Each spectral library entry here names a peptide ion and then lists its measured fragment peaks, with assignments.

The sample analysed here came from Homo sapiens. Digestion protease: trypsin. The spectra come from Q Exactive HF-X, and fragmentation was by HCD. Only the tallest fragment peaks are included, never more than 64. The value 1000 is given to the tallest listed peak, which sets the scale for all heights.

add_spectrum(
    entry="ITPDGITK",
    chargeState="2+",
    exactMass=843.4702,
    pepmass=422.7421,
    mz_values=np.array([60.05, 69.07, 70.07, 72.08, 74.06, 84.04, 84.08, 86.10, 87.06, 88.04, 101.07, 102.06, 104.05, 110.07, 120.08, 125.11, 129.07, 129.10, 130.09, 136.08, 142.12, 147.11, 152.11, 156.08, 159.09, 166.06, 169.13, 171.11, 173.13, 175.12, 185.09, 187.14, 199.11, 201.12, 213.09, 215.14, 230.15, 248.16, 251.15, 270.11, 275.12, 288.20, 299.14, 315.68, 355.20, 365.70, 366.20, 370.21, 383.19, 388.22, 400.26, 417.25, 418.27, 456.24, 466.23, 471.25, 484.24, 533.29, 544.31, 612.33, 630.35, 643.38, 645.36, 731.38]),
    intensity_values=np.array([24, 18, 334, 205, 65, 36, 138, 1000, 22, 33, 44, 45, 24, 138, 82, 19, 19, 219, 65, 241, 199, 142, 30, 53, 23, 20, 46, 50, 479, 71, 23, 572, 22, 160, 32, 330, 23, 91, 31, 80, 29, 19, 57, 451, 93, 30, 33, 24, 67, 206, 18, 21, 101, 21, 32, 33, 36, 58, 54, 24, 385, 111, 20, 41]),
    label=["", "", "immonium P", "", "immonium T", "", "immonium K-NH3", "immonium L/I", "", "immonium D", "", "", "", "", "", "", "", "y1-H2O", "y1-NH3", "", "", "y1", "", "", "", "", "", "internal GI", "", "", "internal PD-CO", "a2", "internal TP", "y4-NH3++", "internal PD", "b2", "y2-H2O", "y2", "", "internal PDG", "", "", "", "y6++", "", "", "y7++", "", "internal PDGI", "", "", "", "y4", "a5", "b5-H2O", "", "b5", "y5", "", "y6-H2O", "y6", "", "", ""]
)
Assignment confidence: high

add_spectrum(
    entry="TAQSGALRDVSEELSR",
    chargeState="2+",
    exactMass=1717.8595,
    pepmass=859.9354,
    mz_values=np.array([120.08, 129.10, 145.10, 157.06, 158.09, 173.09, 175.12, 214.92, 215.03, 215.06, 216.10, 221.75, 225.85, 245.12, 258.88, 262.15, 288.13, 298.12, 301.15, 316.13, 358.21, 375.23, 419.37, 420.06, 504.28, 626.34, 627.61, 628.05, 663.82, 672.82, 720.36, 765.39, 785.42, 794.50, 803.44, 819.42, 820.41, 829.93, 836.91, 837.92, 838.42, 842.43, 842.92, 843.40, 844.93, 850.93, 851.43, 852.42, 900.45, 921.43, 934.44, 1035.09, 1037.77, 1073.51, 1136.61, 1186.60, 1215.59, 1314.65, 1344.64, 1345.63, 1401.69, 1457.73, 1544.74, 1562.74]),
    intensity_values=np.array([135, 305, 132, 123, 149, 155, 744, 200, 189, 256, 100, 129, 94, 201, 76, 121, 118, 76, 151, 131, 139, 513, 86, 85, 475, 102, 75, 79, 78, 88, 234, 143, 104, 90, 127, 486, 92, 76, 73, 805, 933, 167, 120, 80, 175, 824, 1000, 293, 420, 76, 220, 87, 90, 110, 79, 174, 270, 116, 355, 248, 193, 140, 173, 91]),
    label=["", "", "a2", "", "y1-NH3", "b2", "y1", "", "", "", "internal QS", "", "", "y2-NH3", "", "y2", "", "", "b3", "", "y3-NH3", "y3", "", "", "y4", "", "", "", "b13-H2O++", "b13++", "y6", "y14-NH3++", "b8", "", "", "y7", "", "", "", "", "", "", "", "", "", "precursor-H2O++", "precursor-NH3++", "", "b9", "", "y8", "", "", "y9-NH3", "", "y10-NH3", "b12", "y12-NH3", "b13", "", "y13-NH3", "b14", "b15", ""]
)
Assignment confidence: high

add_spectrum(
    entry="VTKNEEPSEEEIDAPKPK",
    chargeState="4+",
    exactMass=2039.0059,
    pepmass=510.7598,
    mz_values=np.array([147.11, 173.13, 175.12, 185.09, 185.16, 187.14, 189.09, 199.07, 199.18, 201.12, 203.10, 215.14, 217.08, 220.99, 221.01, 223.16, 226.15, 229.12, 231.10, 234.14, 241.08, 244.16, 249.16, 251.15, 272.17, 310.17, 335.19, 338.18, 346.12, 362.18, 380.19, 391.23, 436.23, 443.17, 447.22, 448.27, 469.31, 492.21, 498.34, 501.25, 501.76, 502.26, 540.35, 572.22, 602.27, 603.64, 642.35, 655.38, 656.37, 670.34, 670.84, 701.34, 744.43, 768.45, 771.40, 781.45, 791.41, 793.38, 800.33, 884.47, 897.49, 1846.26, 1846.71, 1847.35]),
    intensity_values=np.array([702, 221, 1000, 291, 498, 180, 159, 163, 216, 349, 822, 257, 226, 138, 178, 587, 737, 156, 523, 186, 259, 653, 153, 639, 438, 162, 212, 185, 207, 157, 146, 227, 511, 142, 165, 220, 498, 351, 153, 186, 185, 239, 376, 252, 240, 172, 441, 743, 222, 231, 249, 202, 160, 288, 702, 161, 845, 188, 136, 272, 149, 154, 261, 429]),
    label=["y1", "a2", "", "", "", "", "", "", "", "b2", "", "", "", "", "", "", "y2-H2O", "", "", "", "", "y2", "", "", "", "", "", "", "", "", "", "", "", "internal EEPS", "y12+++", "", "y4", "", "", "", "", "", "y5", "internal PSEEE", "", "", "", "y6", "", "y12++", "y12++ M+1", "b6", "", "y7", "", "", "", "", "", "", "y8", "", "", ""]
)
Assignment confidence: high